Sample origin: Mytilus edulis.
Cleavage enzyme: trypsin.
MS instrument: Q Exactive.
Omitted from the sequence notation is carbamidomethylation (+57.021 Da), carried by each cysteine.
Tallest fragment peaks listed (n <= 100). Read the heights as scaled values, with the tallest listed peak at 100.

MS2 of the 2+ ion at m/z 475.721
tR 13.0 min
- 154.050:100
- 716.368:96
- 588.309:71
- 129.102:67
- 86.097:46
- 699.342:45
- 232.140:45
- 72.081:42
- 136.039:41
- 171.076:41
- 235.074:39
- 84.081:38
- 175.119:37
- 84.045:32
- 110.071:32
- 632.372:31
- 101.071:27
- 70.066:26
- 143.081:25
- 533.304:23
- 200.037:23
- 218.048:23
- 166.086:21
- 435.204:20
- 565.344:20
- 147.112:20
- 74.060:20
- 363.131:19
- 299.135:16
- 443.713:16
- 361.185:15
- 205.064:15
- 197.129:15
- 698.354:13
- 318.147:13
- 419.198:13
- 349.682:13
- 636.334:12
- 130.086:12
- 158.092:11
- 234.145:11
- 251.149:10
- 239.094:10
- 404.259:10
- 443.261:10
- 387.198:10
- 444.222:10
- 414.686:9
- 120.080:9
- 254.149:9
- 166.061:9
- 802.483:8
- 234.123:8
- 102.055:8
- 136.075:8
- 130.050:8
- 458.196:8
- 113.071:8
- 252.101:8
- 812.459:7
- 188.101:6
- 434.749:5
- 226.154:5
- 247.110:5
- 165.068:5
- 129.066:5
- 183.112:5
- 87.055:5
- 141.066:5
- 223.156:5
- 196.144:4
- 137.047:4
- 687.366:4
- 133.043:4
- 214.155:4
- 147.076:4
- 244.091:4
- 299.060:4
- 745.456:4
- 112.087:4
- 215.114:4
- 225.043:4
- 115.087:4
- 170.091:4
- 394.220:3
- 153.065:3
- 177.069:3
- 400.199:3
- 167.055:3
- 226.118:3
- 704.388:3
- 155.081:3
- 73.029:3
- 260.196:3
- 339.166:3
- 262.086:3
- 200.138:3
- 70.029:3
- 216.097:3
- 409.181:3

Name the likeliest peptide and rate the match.
SM(ox)QLNEGR
Reliability: 0.98

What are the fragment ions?
- 84.045: imm E-H2O
- 86.097: imm L/I
- 87.055: imm N
- 101.071: imm Q
- 102.055: imm E
- 112.087: imm R-NH3
- 158.092: y1-NH3
- 171.076: b2-CH4SO
- 175.119: y1
- 215.114: y2-NH3
- 232.140: y2
- 235.074: b2
- 299.135: b3-CH4SO
- 349.682: y6-H2O²⁺
- 361.185: y3
- 363.131: b3
- 458.196: y4-NH3
- 588.309: y5
- 698.354: y6-H2O
- 699.342: y6-NH3
- 716.368: y6